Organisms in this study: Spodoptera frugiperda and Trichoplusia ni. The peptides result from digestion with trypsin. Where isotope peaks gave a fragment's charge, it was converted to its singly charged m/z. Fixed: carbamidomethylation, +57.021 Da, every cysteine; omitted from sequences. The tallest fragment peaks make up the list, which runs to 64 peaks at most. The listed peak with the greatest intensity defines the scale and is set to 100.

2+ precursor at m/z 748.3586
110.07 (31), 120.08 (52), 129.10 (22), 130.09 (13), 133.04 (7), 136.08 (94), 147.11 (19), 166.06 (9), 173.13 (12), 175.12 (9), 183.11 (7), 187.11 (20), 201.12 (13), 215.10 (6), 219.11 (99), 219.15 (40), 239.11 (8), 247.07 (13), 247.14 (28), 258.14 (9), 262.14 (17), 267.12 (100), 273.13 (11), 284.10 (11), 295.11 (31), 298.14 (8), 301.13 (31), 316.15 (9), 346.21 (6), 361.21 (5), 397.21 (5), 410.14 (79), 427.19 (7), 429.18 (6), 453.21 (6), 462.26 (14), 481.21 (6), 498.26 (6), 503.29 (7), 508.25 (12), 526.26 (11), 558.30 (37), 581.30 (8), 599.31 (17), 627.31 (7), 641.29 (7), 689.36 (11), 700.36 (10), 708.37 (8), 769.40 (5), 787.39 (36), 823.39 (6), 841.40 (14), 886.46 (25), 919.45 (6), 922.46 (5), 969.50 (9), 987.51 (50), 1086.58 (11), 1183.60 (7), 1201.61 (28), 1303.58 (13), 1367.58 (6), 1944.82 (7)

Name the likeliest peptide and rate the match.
{"YMDVTVSTHTVDK": 0.99}

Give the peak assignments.
267.12 [a2]; 136.08 [imm. Y]; 410.14 [b3]; 987.51 [y9]; 787.39 [y7]; 110.07 [imm. H]; 295.11 [b2]; 1201.61 [y11]; 886.46 [y8]; 129.10 [y1-H2O]; 187.11 [internal VS]; 147.11 [y1]; 599.31 [y5]; 262.14 [y2]; 462.26 [y4]; 201.12 [internal VT]; 130.09 [y1-NH3]; 247.07 [internal MD]; 173.13 [internal VT-CO]; 1086.58 [y10]; 700.36 [y6]; 316.15 [internal DVT]; 969.50 [y9-H2O]; 581.30 [y5-H2O]; 239.11 [internal TH]; 298.14 [internal DVT-H2O]; 183.11 [internal VT-H2O]; 427.19 [internal STHT]; 1183.60 [y11-H2O]; 215.10 [internal DV]; 453.21 [internal HTVD]; 361.21 [y3]

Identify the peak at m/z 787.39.
You are looking at y7 at m/z 787.39, which corresponds to the last 7 residues (STHTVDK), charge 1+.

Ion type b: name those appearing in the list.
b2 and b3.

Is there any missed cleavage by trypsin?
No site was missed.